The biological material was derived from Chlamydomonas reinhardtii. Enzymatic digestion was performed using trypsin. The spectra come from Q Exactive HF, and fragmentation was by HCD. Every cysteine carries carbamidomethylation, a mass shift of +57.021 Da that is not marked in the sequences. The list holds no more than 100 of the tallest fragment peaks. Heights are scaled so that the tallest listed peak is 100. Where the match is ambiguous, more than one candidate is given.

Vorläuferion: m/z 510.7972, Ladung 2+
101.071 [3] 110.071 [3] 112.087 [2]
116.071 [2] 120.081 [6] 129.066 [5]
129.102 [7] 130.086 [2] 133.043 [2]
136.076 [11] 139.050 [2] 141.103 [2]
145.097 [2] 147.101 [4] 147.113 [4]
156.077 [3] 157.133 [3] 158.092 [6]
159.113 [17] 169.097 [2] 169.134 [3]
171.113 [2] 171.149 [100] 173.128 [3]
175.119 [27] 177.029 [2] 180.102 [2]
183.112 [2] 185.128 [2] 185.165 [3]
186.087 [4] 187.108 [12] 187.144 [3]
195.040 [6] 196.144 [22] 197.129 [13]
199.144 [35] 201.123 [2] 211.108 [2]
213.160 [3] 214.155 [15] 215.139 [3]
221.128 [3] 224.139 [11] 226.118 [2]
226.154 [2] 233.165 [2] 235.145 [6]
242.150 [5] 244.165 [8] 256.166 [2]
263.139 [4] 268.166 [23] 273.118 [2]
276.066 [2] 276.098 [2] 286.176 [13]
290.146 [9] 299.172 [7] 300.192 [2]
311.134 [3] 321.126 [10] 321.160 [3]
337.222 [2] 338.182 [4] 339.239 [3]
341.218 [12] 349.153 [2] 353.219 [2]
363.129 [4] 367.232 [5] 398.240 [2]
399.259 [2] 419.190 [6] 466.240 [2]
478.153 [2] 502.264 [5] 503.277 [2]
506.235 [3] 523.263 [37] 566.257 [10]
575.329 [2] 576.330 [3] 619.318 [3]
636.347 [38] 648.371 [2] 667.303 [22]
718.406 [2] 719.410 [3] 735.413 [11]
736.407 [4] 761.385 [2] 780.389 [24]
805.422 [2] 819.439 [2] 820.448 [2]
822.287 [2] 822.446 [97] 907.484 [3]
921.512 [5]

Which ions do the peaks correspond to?
mz,ion
175.119,y1
338.182,y2
466.240,y3
523.263,y4
636.347,y5
735.413,y6
822.446,y7
921.512,y8
199.144,b2
286.176,b3
158.092,y1-NH3
506.235,y4-NH3
619.318,y5-NH3
805.422,y7-NH3
268.166,b3-H2O
367.232,b4-H2O
171.149,a2
159.113,int VS-CO
169.097,int VS-H2O
171.113,int LG
185.165,int VL-CO
186.087,int GQ
187.108,int VS
213.160,int VL
299.172,int LGQ
300.192,int SVL
349.153,int GQY
398.240,int VLGQ
399.259,int VSVL
101.071,immonium Q
112.087,immonium R-NH3
136.076,immonium Y

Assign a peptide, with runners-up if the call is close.
VVSVLGQYR
Confidence in the match: 0.99

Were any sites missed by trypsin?
It has none.

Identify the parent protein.
MIR domain-containing protein (CHLRE_16g665450v5, A0A2K3CTW4), residues 2756 to 2764.

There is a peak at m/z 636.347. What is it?
Assignment for m/z 636.347: y5, i.e. the last 5 residues (LGQYR), charge 1+.

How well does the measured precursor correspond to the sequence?
Computed m/z 510.7955, giving +3.4 ppm error.